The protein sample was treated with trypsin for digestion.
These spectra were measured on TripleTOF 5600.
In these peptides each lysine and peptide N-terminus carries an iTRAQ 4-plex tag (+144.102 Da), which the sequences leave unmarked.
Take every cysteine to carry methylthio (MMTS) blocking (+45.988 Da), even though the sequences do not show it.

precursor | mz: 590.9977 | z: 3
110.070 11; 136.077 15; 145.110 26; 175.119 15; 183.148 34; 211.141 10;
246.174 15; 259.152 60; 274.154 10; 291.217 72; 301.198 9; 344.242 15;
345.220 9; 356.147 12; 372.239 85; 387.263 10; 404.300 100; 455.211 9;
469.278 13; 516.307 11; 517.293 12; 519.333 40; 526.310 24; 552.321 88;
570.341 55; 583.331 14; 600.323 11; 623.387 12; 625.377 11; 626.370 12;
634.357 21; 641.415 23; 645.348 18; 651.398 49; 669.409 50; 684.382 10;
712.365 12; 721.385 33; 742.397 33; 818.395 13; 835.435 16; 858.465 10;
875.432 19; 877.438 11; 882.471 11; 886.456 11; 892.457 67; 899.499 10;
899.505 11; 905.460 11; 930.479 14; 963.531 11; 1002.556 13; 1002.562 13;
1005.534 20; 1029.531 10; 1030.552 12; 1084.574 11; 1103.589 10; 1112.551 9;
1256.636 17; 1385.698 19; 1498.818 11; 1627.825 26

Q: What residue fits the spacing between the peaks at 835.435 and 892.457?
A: The interval measures 57.022 and matches glycine (G), residue mass 57.021.

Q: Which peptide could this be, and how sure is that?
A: NLPTVPIGNSDDLK (firm, 99%)

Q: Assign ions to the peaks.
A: 404.300 = y2, 552.321 = b4-H2O, 372.239 = b2, 291.217 = y1, 892.457 = y7, 259.152 = b1, 570.341 = b4, 669.409 = b5, 651.398 = b5-H2O, 519.333 = y3, 721.385 = y5, 145.110 = intact tag, 641.415 = a5, 634.357 = y4, 1005.534 = y8, 875.432 = y7-NH3, 835.435 = y6, 344.242 = a2, 818.395 = y6-NH3, 1084.574 = y9-H2O

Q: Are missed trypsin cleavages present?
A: No site was missed.

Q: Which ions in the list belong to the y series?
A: y1, y2, y3, y4, y5, y6, y7 and y8.

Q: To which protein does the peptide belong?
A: Probable periplasmic serine endoprotease DegP-like (DN052_10560, A0A2W1KEG6), residues 182 to 195.

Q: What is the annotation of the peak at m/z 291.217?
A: mz=291.217; ion=y1; description=the last residue (K), charge 1+